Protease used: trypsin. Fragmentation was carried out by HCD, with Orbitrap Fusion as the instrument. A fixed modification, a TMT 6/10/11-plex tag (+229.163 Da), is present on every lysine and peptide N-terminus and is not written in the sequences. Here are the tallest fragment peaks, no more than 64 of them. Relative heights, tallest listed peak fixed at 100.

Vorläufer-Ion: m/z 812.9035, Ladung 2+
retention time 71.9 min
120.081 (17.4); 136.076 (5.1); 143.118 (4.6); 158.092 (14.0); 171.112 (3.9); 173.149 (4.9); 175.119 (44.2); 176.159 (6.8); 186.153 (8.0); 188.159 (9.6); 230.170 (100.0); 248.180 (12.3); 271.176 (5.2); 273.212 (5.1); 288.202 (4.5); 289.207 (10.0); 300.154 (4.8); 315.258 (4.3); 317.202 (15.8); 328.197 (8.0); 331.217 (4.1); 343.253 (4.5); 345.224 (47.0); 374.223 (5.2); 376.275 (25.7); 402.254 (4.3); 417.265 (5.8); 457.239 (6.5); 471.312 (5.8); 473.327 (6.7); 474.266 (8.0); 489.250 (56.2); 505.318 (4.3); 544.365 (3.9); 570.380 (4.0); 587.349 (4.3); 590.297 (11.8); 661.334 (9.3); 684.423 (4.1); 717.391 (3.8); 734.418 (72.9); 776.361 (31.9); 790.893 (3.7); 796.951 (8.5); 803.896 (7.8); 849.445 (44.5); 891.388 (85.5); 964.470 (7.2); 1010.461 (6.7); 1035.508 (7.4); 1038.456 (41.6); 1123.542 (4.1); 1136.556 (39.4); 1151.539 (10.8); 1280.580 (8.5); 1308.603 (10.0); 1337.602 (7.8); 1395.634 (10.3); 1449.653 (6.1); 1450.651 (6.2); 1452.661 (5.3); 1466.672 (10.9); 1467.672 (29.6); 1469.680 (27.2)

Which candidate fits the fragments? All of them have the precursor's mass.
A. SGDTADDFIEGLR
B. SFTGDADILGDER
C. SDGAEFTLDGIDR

Which one? A, SGDTADDFIEGLR. b and y ions matched to peaks: 22 for A, 3 for B and 5 for C.

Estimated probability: 0.99
Fragment assignments:
mz,ion
175.119,y1
288.202,y2
345.224,y3
474.266,y4
587.349,y5
734.418,y6
849.445,y7
964.470,y8
1035.508,y9
1136.556,y10
1308.603,y12
317.202,b1
374.223,b2
489.250,b3
590.297,b4
661.334,b5
776.361,b6
891.388,b7
1038.456,b8
1151.539,b9
1280.580,b10
1337.602,b11
158.092,y1-NH3
271.176,y2-NH3
328.197,y3-NH3
457.239,y4-NH3
717.391,y6-NH3
289.207,a1
1010.461,a8
1123.542,a9
803.896,precursor-H2O^2
143.118,internal GL-CO
171.112,internal GL
300.154,internal IEG
120.081,imm. F
230.170,tag ion